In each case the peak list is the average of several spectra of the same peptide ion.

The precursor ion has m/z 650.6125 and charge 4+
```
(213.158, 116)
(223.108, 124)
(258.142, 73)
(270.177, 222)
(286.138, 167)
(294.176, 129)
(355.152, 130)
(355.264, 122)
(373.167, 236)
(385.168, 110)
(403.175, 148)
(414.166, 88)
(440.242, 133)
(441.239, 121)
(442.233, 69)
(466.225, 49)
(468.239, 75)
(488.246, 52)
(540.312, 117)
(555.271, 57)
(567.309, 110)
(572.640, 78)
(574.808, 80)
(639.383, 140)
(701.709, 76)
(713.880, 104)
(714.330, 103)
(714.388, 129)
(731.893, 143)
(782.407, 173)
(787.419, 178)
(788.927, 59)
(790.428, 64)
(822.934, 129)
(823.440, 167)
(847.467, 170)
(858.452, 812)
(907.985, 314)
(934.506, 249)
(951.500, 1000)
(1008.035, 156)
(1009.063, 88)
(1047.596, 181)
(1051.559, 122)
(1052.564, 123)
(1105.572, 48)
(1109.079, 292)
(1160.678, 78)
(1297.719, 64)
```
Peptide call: LVGIDSLSVAAFEHLISAHVVFFK
ID confidence: almost certain, 99%
Explained intensity: 76%
Fragment ions: 213.16: b2 | 258.14: int(SVA) | 270.18: b3 | 286.14: int(GID) | 294.18: y2 | 373.17: int(GIDS) | 403.18: int(DSLS) | 414.17: int(FEH) | 441.24: y3 | 540.31: y4 | 567.31: b6-H2O | 572.64: y15+++ | 639.38: y5 | 713.88: y12++ | 714.39: y12++ M+1 | 787.42: y13++ | 822.93: y14++ | 823.44: y14++ M+1 | 847.47: y7 | 858.45: y15++ | 907.99: y16++ | 934.51: y8 | 951.50: y17++ | 1008.04: y18++ | 1047.60: y9 | 1051.56: y19++ | 1109.08: y20++ | 1160.68: y10 | 1297.72: y11

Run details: The specimen is from Zea mays. Fragmentation used: CID.